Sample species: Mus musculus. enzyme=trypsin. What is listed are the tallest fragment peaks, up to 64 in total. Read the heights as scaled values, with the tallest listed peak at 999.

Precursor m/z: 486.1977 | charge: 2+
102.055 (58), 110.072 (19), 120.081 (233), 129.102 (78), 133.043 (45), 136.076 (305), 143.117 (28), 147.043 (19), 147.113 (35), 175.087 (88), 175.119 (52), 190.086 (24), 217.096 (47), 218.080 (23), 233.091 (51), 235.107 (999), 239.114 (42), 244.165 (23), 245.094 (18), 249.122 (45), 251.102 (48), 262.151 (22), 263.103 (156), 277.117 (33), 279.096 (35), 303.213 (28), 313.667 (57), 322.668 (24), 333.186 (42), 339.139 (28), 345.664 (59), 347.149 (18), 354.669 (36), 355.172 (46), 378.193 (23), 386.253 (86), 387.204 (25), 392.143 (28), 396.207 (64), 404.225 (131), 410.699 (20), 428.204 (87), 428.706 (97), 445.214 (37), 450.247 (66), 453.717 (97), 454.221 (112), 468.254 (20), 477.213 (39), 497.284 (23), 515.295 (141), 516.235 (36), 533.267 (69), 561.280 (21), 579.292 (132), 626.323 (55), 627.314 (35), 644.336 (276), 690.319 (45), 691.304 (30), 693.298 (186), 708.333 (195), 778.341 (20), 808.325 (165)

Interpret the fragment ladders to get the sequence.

With a charge of 2+, the precursor at m/z 486.1977 amounts to 970.381 Da as a neutral molecule.

y ladder as read from the C-terminus, with water plus a proton (19.018) as the base:
y1 175.119: +156.101 = R
y2 262.151: +87.032 = S
y3 333.186: +71.035 = A
y4 404.225: +71.039 = A
y5 533.267: +129.042 = E
y6 693.298: +160.031 = C(+57.02)
y7 808.325: +115.027 = D
Between the last y ion and the whole peptide (MH+): 163.06 = Y

Sequence matched: YDC[Carbamidomethyl]EAASR (theoretical mass 970.381 Da).

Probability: 99%
Ions assigned: 175.119 = y1, 262.151 = y2, 333.186 = y3, 404.225 = y4, 533.267 = y5, 693.298 = y6, 347.149 = y6++, 808.325 = y7, 279.096 = b2, 516.235 = y5-NH3, 251.102 = a2, 102.055 = immonium E, 133.043 = immonium C(cam), 136.076 = immonium Y